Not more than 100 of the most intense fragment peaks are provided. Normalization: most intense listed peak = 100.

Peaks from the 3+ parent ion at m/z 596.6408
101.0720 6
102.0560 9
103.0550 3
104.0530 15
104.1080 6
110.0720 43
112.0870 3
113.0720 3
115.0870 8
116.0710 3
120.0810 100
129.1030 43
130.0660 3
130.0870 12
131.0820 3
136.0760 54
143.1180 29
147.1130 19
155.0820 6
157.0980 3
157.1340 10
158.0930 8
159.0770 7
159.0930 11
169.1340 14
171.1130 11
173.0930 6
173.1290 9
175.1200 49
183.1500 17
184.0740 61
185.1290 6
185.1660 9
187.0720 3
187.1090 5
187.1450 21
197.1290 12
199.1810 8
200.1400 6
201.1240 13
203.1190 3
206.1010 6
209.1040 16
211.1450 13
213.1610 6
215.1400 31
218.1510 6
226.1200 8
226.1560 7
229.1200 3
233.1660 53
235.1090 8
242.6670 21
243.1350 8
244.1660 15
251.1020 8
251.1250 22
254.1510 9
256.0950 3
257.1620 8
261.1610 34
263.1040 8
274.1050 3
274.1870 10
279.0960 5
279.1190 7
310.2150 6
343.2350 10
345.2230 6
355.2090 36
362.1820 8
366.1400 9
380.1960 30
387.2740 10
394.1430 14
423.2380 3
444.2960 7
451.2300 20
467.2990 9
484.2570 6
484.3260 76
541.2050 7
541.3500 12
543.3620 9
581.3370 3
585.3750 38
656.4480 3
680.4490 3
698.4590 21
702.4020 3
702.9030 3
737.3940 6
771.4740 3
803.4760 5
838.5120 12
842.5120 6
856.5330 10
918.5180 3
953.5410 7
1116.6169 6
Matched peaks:
175.1200	y1
274.1870	y2
387.2740	y3
484.3260	y4
242.6670	y4²⁺
585.3750	y5
698.4590	y6
856.5330	y8
261.1610	b2
158.0930	y1-NH3
257.1620	y2-NH3
467.2990	y4-NH3
680.4490	y6-H2O
838.5120	y8-H2O
953.5410	y9-H2O
1116.6169	y10-H2O
233.1660	a2
256.0950	internal-DGT-H2O
274.1050	internal-DGT
310.2150	internal-PIV
394.1430	internal-MFD
104.0530	imm(M)
112.0870	imm(R-NH3)
120.0810	imm(F)
136.0760	imm(Y)
Candidate peptides:
1. LFMFDYDGTLTPIVR (very high, 99%)
Mods: none
Explained intensity: 41%
Cleavages seen: 8 of 14
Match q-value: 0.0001
Taxon: Neurospora crassa
Neutral mass: 1786.901 Da
Stretches of unproven order: L1-F2, M3-D7, G8-T9

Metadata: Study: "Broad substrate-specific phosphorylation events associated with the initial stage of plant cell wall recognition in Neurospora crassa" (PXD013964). The sample was obtained from Neurospora crassa. Proteolysis: trypsin. The instrument used was Q Exactive.